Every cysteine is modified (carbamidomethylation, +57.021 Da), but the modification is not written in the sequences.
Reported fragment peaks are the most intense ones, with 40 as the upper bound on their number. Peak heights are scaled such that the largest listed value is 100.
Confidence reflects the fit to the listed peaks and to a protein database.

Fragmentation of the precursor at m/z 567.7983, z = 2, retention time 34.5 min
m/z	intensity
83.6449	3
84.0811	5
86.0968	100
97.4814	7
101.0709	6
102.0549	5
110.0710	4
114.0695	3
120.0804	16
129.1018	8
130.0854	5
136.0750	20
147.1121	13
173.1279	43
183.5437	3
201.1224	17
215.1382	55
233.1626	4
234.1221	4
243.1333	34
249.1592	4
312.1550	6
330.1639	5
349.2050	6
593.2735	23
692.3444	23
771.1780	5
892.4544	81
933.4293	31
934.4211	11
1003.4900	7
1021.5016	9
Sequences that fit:
1. LESLVDETTK (confident, 99%)
PTMs: none; Calculated mass: 1133.5816 Da; Mass error: +0.4 ppm; Explained intensity: 79%; Protein: Chromosome undetermined scaffold_33, whole genome shotgun sequence (Hsp70Pt01, Q3SD87); Position in protein: 571-580; Species: Paramecium tetraurelia; Observed mass: 1133.582 Da
Ions assigned: 147.11 -> y_1 +K | 349.21 -> y_3 +TT | 593.27 -> y_5 +DE | 692.34 -> y_6 +V | 892.45 -> y_8 +SL | 1021.50 -> y_9 +E | 243.13 -> b_2 +LE | 330.16 -> b_3 +S | 129.10 -> y_1-H2O | 130.09 -> y_1-NH3 | 1003.49 -> y_9-H2O | 312.16 -> b_3-H2O | 215.14 -> a_2 | 173.13 -> internal SL-CO | 201.12 -> internal SL | 84.08 -> immonium K-NH3 | 86.10 -> immonium L/I | 102.05 -> immonium E

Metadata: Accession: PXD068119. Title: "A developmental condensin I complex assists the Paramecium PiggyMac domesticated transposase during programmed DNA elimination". Sample species: Paramecium tetraurelia. Proximity-labelled proteins separated in gel; plugs destained, reduced (DTT), alkylated (IAA), trypsin digested, ZipTip desalted; nano-LC C18 98-min gradient on Q Exactive Plus, positive mode, Top20 HCD DDA. Protease used: trypsin.